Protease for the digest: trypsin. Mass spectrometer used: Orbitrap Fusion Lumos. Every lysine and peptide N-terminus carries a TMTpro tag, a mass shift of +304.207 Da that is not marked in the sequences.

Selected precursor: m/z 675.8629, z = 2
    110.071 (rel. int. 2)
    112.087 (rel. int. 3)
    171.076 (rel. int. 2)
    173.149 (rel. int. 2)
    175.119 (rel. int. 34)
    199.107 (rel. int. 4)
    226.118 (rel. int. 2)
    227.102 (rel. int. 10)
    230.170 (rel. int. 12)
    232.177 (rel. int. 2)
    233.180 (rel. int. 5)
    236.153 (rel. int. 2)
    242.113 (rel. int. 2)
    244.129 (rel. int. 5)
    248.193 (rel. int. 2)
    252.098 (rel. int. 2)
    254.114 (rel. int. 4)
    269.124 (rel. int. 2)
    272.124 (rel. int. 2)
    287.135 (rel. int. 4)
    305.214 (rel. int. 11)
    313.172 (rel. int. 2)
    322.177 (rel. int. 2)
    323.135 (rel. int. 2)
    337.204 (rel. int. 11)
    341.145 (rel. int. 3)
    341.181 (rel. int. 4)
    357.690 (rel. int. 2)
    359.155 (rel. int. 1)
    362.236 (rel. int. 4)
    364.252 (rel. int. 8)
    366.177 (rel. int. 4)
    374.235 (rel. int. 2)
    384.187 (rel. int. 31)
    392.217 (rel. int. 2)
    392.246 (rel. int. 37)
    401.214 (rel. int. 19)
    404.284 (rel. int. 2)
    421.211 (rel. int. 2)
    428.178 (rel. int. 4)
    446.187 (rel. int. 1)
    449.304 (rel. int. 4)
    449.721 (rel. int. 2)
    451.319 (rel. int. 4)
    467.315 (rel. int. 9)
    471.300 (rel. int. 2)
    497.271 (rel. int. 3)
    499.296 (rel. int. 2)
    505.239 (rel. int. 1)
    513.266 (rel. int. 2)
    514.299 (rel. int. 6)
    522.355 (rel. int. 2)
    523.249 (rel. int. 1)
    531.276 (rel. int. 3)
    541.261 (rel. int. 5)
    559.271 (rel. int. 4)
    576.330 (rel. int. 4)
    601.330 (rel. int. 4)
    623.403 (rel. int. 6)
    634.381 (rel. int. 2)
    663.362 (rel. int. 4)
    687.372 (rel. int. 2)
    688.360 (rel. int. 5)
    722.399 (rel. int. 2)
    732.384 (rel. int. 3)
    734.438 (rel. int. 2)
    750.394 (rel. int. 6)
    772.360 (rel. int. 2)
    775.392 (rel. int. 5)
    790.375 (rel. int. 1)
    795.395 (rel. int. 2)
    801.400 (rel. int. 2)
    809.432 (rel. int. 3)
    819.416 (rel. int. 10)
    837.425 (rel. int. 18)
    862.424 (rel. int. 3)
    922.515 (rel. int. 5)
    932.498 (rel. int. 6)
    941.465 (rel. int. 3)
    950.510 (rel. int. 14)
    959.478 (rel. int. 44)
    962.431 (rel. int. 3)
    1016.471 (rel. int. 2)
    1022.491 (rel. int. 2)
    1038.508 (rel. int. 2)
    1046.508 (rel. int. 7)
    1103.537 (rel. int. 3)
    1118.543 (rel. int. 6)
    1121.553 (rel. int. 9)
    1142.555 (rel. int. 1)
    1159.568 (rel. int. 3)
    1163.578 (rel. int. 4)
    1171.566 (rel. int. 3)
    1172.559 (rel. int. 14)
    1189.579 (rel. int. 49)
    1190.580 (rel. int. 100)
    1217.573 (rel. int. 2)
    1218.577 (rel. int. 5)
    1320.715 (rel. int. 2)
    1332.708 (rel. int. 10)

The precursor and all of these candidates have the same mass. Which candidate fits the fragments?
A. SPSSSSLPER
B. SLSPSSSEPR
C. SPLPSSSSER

Choose A, SPSSSSLPER.

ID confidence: secure, 99%
Assigned peaks: 175.119 -> y1, 401.214 -> y3, 514.299 -> y4, 601.330 -> y5, 688.360 -> y6, 775.392 -> y7, 862.424 -> y8, 959.478 -> y9, 392.246 -> b1, 576.330 -> b3, 663.362 -> b4, 750.394 -> b5, 837.425 -> b6, 950.510 -> b7, 287.135 -> y2-NH3, 384.187 -> y3-NH3, 497.271 -> y4-NH3, 941.465 -> y9-H2O, 732.384 -> b5-H2O, 819.416 -> b6-H2O, 932.498 -> b7-H2O, 364.252 -> a1, 722.399 -> a5, 809.432 -> a6, 922.515 -> a7, 254.114 -> internal-PSS-H2O, 272.124 -> internal-PSS, 359.155 -> internal-PSSS, 446.187 -> internal-PSSSS, 559.271 -> internal-PSSSSL, 112.087 -> immonium R-NH3, 305.214 -> tag ion